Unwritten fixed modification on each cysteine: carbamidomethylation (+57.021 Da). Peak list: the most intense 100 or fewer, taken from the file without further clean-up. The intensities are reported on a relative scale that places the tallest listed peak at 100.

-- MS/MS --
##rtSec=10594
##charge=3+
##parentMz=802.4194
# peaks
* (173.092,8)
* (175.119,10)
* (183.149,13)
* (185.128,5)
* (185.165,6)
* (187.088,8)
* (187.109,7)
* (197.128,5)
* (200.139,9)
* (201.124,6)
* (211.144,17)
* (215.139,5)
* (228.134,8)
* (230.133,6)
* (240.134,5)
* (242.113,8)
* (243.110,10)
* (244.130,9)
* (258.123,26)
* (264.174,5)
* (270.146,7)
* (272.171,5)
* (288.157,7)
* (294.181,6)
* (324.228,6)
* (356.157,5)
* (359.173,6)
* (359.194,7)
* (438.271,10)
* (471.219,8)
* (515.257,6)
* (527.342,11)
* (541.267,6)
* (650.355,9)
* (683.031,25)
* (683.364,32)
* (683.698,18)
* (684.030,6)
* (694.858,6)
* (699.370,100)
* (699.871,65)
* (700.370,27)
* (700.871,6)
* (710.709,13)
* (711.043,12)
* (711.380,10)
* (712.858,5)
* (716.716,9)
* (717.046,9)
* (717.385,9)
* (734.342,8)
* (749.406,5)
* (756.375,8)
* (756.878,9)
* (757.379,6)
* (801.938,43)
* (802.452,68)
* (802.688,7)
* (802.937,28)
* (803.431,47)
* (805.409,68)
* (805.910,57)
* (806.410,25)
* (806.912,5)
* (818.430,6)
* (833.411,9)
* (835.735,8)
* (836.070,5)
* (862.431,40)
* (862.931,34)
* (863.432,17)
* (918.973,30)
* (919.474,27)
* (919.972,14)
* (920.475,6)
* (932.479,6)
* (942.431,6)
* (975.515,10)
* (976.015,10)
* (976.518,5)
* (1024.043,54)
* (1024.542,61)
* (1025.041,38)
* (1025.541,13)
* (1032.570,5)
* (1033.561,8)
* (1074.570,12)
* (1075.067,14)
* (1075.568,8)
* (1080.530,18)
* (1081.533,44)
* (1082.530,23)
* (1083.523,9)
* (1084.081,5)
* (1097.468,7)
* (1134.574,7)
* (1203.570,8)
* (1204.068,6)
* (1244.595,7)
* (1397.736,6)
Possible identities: {"AWTPLLNPDPSQGAMAIDRPVR": 0.90}
Calculated mass: 2404.2321 Da
Precursor mass error: +1.8 ppm
Matched intensity: 64%
Order not fixed by the main ion series: A1-W2, P10-D18, R19-V21
What each peak is:
  175.12 y1 +R
  527.34 y4 +RPV
  264.17 y4^2
  1397.74 y13
  699.37 y13^2
  756.88 y14^2 +D
  805.41 y15^2 +P
  862.43 y16^2 +N
  918.97 y17^2 +L
  975.52 y18^2 +L
  1024.04 y19^2 +P
  683.03 y19^3
  1074.57 y20^2 +T
  716.72 y20^3
  258.12 b2 +AW
  359.17 b3 +T
  183.15 internal PL-CO
  185.13 internal AI
  197.13 internal PV
  200.14 internal LN-CO
  211.14 internal PL
  228.13 internal LN
  324.23 internal PLL
  438.27 internal PLLN
  650.36 internal PLLNPD
  683.36 y19^3 iso1
  683.70 y19^3 iso2
  684.03 y19^3 iso3
  699.87 y13^2 iso1
  700.37 y13^2 iso2
  700.87 y13^2 iso3
  717.05 y20^3 iso1
  717.39 y20^3 iso2
  757.38 y14^2 iso1
  805.91 y15^2 iso1
  806.41 y15^2 iso2
  806.91 y15^2 iso3
  862.93 y16^2 iso1
  863.43 y16^2 iso2
  919.47 y17^2 iso1
  919.97 y17^2 iso2
  920.48 y17^2 iso3
  976.02 y18^2 iso1
  976.52 y18^2 iso2
  1024.54 y19^2 iso1
  1025.04 y19^2 iso2
  1025.54 y19^2 iso3
  1075.07 y20^2 iso1
  1075.57 y20^2 iso2

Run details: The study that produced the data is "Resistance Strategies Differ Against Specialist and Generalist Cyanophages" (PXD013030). Experimental condition: organism: Synechococcus; treatment: cyanophage infection. Cleaved with trypsin. Which instrument and fragmentation? Q Exactive and HCD.